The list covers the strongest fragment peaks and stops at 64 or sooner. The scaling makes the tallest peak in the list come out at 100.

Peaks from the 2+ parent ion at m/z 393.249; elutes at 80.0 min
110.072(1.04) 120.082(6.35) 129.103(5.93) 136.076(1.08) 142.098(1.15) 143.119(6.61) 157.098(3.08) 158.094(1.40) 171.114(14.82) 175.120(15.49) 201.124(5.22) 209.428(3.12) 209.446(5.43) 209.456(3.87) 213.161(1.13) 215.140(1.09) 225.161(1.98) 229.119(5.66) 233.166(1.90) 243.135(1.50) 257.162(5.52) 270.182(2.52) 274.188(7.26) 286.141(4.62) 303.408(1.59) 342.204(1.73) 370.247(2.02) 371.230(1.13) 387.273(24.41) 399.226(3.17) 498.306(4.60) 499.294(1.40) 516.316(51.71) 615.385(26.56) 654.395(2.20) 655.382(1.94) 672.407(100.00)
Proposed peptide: LGVEIVR
Conf.: high, 99%
Not ruled out: none
Modifications: none | Calculated mass: 784.4807 Da | Explained intensity: 92% | Backbone bonds with an ion: 6 of 6 | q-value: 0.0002 | Measured neutral mass: 784.483 Da | Stretches of unproven order: none
Fragment annotation:
129.10	internal-GV-CO
143.12	a2+
157.10	internal-GV
158.09	y1-NH3+
171.11	b2+
175.12	y1+
201.12	internal-VE-CO
213.16	internal-IV
215.14	internal-EI-CO
229.12	internal-VE
243.14	internal-EI
257.16	y2-NH3+
270.18	b3+
274.19	y2+
286.14	internal-GVE
342.20	internal-VEI
370.25	y3-NH3+
371.23	a4+
387.27	y3+
399.23	b4+
498.31	y4-H2O+
499.29	y4-NH3+
516.32	y4+
615.39	y5+
654.40	y6-H2O+
655.38	y6-NH3+
672.41	y6+

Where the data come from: The sample material stems from Drosophila melanogaster. Digestion of the proteins employed trypsin. Fragmentation: HCD.